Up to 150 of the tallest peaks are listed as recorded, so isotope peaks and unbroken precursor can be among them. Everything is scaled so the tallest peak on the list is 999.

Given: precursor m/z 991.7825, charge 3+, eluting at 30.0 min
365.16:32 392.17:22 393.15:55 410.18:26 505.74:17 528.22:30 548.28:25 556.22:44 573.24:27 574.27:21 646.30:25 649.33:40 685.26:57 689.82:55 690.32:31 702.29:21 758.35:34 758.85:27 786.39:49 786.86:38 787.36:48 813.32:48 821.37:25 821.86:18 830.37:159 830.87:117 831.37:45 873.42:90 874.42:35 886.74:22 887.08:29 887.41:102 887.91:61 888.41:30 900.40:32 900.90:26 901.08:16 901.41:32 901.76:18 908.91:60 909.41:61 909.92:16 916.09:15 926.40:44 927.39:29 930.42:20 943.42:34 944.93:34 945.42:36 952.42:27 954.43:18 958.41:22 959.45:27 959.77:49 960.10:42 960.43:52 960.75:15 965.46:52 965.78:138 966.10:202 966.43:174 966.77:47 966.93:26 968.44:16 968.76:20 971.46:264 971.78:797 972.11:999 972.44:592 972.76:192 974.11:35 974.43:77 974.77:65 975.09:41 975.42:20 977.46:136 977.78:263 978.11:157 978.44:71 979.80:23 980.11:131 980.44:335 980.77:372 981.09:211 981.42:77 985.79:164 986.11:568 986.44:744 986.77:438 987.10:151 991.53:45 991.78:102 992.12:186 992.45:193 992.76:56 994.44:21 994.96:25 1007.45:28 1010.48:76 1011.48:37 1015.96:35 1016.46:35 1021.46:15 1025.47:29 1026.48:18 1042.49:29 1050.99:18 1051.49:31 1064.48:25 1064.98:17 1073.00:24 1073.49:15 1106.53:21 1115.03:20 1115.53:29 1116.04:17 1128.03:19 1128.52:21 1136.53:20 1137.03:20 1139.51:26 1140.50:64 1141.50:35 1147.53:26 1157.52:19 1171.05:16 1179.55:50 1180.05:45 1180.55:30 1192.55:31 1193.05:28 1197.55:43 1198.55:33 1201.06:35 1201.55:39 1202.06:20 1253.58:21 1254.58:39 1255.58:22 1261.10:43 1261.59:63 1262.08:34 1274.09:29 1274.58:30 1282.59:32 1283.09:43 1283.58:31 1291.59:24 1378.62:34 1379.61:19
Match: QGSHYEQLVDR(cit)SGHSGSHHSHTTSQGR
Match confidence: probable, 90%
Elemental formula: C120H181N45O45; Monoisotopic mass: 2972.3258 Da; Precursor mass error: -0.0 ppm; Backbone bonds with an ion: 18 of 26; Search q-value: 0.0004; Source protein: Filaggrin (FLG, P20930); Observed mass: 2972.326 Da; Residues the ladder does not order: Q1-S3, Q7-L8, G16-S17, T23-R27
Fragment ions: 392.17 b4-H2O, 393.15 b4-NH3, 410.18 b4, 505.74 y9++, 548.28 y5, 556.22 b5-NH3, 573.24 b5, 574.27 y10++, 646.30 y12++, 649.33 y6, 685.26 b6-NH3, 689.82 y13++, 690.32 y13++ isotope, 702.29 b6, 758.35 y14++, 758.85 y14++ isotope, 786.39 y7, 786.86 y15++, 787.36 y15++ isotope, 813.32 b7-NH3, 821.37 y16-H2O++, 821.86 y16-H2O++ isotope, 830.37 y16++, 830.87 y16++ isotope, 831.37 y16++ 2nd isotope, 873.42 y8, 874.42 y8 isotope, 900.40 y17-NH3++, 900.90 y17-NH3++ isotope, 901.08 y24+++, 901.41 y24+++ isotope, 908.91 y17++, 909.41 y17++ isotope, 909.92 y17++ 2nd isotope, 926.40 b8-NH3, 943.42 b8, 985.79 precursor-H2O+++, 986.11 precursor-NH3+++, 986.44 precursor-NH3+++ isotope, 986.77 precursor-NH3+++ 2nd isotope, 987.10 precursor-NH3+++ 3rd isotope, 991.78 precursor+++, 992.12 precursor+++ isotope, 992.45 precursor+++ 2nd isotope, 1007.45 y19-NH3++, 1010.48 y9, 1011.48 y9 isotope, 1015.96 y19++, 1016.46 y19++ isotope, 1025.47 b9-NH3, 1026.48 b9-NH3 isotope, 1042.49 b9, 1128.03 y21-NH3++, 1136.53 y21++, 1137.03 y21++ isotope, 1139.51 b10-H2O, 1140.50 b10-NH3, 1141.50 b10-NH3 isotope, 1147.53 y10, 1157.52 b10, 1192.55 y22-NH3++, 1193.05 y22-NH3++ isotope, 1201.06 y22++, 1201.55 y22++ isotope, 1202.06 y22++ 2nd isotope, 1282.59 y23++, 1283.09 y23++ isotope, 1283.58 y23++ 2nd isotope, 1291.59 y12, 1378.62 y13

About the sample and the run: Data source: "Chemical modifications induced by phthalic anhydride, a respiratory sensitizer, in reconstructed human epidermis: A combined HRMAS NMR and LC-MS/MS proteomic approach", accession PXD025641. Sample from Homo sapiens. Proteins precipitated with ammonium acetate in methanol, reduced with DTT, alkylated with iodoacetamide, trypsin digested; C18 nanoLC (160 min gradient), Orbitrap with HCD fragmentation, data-dependent MS/MS. Conditions of this sample: material: reconstructed human epidermis. Proteolysis: trypsin. Instrument of acquisition: Q Exactive HF.